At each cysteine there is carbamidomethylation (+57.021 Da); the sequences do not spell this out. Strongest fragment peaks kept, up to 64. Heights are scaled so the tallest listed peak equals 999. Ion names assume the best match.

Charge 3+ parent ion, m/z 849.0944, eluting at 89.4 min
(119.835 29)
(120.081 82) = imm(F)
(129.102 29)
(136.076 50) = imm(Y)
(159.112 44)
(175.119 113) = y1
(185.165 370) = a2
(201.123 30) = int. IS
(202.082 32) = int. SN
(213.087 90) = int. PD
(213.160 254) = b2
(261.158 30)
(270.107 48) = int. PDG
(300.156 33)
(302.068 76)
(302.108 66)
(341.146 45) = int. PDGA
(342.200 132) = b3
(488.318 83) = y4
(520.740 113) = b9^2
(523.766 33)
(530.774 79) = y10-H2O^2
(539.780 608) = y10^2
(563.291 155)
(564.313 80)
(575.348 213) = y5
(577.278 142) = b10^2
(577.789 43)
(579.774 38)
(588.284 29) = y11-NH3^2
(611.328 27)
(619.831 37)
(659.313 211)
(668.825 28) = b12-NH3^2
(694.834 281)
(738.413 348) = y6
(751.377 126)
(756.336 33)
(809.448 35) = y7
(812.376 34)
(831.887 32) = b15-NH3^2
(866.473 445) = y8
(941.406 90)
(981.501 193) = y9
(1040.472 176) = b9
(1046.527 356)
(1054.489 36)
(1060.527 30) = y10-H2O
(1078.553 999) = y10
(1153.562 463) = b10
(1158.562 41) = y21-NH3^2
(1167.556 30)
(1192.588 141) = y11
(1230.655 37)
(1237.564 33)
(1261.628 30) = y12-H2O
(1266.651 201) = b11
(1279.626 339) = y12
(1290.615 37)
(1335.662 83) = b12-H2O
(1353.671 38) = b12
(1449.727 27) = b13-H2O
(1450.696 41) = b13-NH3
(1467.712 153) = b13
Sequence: IVEFGNHENLISNPDGAYSSLLR
Certainty: very high
Modifications: none
Elemental formula: C112H173N31O37
Matched intensity: 76%
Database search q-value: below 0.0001
Residues the ladder does not order: I1-V2, F4-N9, S20-L22

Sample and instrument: The sample originates from Arabidopsis thaliana. Recorded for this sample: strain: Columbia-0; genotype: wild type. Protease used: trypsin. MS/MS on Q Exactive HF, fragmentation by HCD.